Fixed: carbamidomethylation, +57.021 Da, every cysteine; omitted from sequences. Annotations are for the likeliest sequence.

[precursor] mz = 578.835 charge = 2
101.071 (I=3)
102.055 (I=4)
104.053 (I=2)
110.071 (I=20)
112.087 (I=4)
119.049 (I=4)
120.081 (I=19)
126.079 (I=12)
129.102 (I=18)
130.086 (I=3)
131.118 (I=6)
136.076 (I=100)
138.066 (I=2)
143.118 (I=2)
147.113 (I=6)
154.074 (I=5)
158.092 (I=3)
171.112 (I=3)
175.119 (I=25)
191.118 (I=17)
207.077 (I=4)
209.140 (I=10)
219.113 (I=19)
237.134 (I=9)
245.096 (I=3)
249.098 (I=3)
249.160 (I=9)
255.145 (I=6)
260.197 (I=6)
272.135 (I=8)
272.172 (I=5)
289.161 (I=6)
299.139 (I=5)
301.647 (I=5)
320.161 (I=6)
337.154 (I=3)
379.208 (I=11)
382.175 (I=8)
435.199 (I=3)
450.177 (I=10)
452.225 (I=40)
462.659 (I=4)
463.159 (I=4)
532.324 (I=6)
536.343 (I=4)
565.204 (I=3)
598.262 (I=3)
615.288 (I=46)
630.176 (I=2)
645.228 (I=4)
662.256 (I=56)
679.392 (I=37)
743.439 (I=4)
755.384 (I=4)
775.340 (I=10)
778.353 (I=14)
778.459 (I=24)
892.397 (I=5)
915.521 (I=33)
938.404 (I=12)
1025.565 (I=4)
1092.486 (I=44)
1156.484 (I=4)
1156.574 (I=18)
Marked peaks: y1 175.119, y2 272.172, y4 532.324, y5 679.392, y6 778.459, y7 915.521, b3 379.208, y1-NH3 158.092, y2-NH3 255.145, b6-NH3 755.384, imm(Q) 101.071, imm(H) 110.071, imm(R-NH3) 112.087, imm(F) 120.081
Leading candidate: LQHVFFIPR 99%
Modified residues: none
Theoretical neutral mass: 1155.6553 Da
Matched intensity: 25%
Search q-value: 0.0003
Measured neutral mass: 1155.655 Da

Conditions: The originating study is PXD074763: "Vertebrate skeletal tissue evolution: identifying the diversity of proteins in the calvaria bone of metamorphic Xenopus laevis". Sampled organism(s): Xenopus laevis. Sample details: material: calvaria bone (frontoparietal); time: stage NF60 (metamorphic tadpole). Protease used: trypsin. Which instrument? Q Exactive HF-X. Multiply charged fragments may be listed at their singly charged m/z, since the data were charge-deconvoluted.